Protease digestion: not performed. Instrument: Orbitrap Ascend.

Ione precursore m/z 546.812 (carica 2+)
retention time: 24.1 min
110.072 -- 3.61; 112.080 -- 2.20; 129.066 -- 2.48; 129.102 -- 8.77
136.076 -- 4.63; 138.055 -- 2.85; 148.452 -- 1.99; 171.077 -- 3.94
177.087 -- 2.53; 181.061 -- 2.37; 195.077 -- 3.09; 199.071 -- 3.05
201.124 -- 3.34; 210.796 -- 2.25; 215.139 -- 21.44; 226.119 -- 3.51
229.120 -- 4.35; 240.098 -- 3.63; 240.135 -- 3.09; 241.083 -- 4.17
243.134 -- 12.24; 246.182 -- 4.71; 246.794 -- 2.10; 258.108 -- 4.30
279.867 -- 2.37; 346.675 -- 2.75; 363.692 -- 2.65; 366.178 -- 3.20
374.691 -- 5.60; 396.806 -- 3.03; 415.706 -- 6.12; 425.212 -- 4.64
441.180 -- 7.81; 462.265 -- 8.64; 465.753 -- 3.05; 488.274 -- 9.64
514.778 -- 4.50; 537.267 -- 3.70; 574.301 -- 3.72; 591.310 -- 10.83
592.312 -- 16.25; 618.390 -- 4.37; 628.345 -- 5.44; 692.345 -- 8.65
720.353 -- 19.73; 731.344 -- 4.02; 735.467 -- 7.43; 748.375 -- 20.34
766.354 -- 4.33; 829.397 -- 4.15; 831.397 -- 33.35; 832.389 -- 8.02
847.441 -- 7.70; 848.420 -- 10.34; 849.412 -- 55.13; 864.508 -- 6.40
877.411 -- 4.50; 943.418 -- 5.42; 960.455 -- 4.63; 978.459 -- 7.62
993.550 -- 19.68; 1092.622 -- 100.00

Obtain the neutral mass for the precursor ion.
Neutral mass = 2 × (m/z − 1.00728) = 1091.609 Da.

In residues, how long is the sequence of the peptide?
The peptide has 9 residues.

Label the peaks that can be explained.
imm H = 110.07 | a2 = 201.12 | b2 = 229.12 | y2 = 246.18 | b6-NH3 2+ = 366.18 | b6 2+ = 374.69 | b8 2+ = 488.27 | b6-NH3 = 731.34 | y6 = 735.47 | b6 = 748.38 | b7 = 847.44 | y7 = 864.51 | y8 = 993.55 | precursor = 1092.62

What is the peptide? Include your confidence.
VEEPRHVKV
Posterior probability: 0.99
Also possible: none found